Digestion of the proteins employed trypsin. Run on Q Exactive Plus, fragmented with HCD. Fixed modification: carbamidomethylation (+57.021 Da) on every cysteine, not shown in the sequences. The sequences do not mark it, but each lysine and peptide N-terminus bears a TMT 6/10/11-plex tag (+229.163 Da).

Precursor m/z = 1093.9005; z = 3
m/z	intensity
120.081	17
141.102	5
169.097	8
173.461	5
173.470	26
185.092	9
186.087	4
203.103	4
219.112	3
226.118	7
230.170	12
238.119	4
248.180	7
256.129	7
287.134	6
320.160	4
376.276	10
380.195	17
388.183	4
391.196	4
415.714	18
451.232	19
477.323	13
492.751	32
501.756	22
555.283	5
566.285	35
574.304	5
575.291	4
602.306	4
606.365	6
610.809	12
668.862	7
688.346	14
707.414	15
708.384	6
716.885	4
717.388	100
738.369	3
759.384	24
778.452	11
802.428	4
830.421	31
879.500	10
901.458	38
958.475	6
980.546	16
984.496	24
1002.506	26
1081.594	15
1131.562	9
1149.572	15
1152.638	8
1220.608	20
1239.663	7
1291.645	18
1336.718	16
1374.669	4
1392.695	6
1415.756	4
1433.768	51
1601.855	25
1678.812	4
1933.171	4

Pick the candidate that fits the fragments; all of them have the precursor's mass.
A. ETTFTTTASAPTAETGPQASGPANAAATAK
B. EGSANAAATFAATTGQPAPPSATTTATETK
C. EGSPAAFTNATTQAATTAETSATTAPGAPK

The answer is EGSANAAATFAATTGQPAPPSATTTATETK, option B.

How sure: 99%
Ion assignments:
717.388 → y12²⁺
1433.768 → y12
901.458 → b8
830.421 → b7
1002.506 → b9
1601.855 → y14
759.384 → b6
984.496 → b9-H2O
1220.608 → b11
1291.645 → b12
120.081 → Imm-F
1336.718 → y11
980.546 → y7
1149.572 → b10
707.414 → y4
1081.594 → y8
688.346 → b5
477.323 → y2
230.170 → tag ion
778.452 → y5
879.500 → y6
376.276 → y1
185.092 → int. PS
1131.562 → b10-H2O
1152.638 → y9
169.097 → int. PA
226.118 → int. QP
1239.663 → y10
668.862 → y11²⁺
256.129 → int. PSA
606.365 → y3
708.384 → y12-H2O²⁺
1392.695 → b13
287.134 → int. TGQ
141.102 → int. PA-CO
574.304 → b4
388.183 → int. TTGQ
1678.812 → b16
203.103 → int. TT
186.087 → int. AN
1415.756 → y12-H2O
391.196 → int. AATF
238.119 → int. PSA-H2O
320.160 → int. ATF
802.428 → a7
219.112 → int. FA